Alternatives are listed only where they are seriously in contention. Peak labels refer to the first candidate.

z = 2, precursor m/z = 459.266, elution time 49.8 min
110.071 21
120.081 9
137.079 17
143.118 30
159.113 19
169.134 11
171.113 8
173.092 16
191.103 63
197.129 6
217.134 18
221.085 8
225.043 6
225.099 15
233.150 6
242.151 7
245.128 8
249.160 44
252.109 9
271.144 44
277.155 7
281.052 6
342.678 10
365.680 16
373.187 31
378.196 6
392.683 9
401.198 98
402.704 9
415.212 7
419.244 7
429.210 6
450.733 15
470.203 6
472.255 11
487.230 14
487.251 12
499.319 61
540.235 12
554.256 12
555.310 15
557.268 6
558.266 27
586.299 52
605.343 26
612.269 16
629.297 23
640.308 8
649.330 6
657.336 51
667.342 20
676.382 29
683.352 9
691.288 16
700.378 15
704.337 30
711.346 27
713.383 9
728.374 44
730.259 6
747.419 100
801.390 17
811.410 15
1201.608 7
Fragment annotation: {"a2": 143.118, "b2": 171.113, "b3": 242.151, "y3": 419.244, "y5": 605.343, "y6": 676.382, "y7": 747.419}
Candidate: AVAASVIMR
Match confidence: almost certain
Next best: n/a
Modified residues: none | Elemental formula: C39H72N12O11S | Share of listed intensity explained: 16% | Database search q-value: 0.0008

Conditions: Organism of origin: Homo sapiens. Sample details: material: primary tumor tissue (colon); clinical group: colorectal adenocarcinoma; extract: HLA class I peptides (W6/32 immunoprecipitation). Enzyme field: none; sample not digested. Measured on Orbitrap Ascend.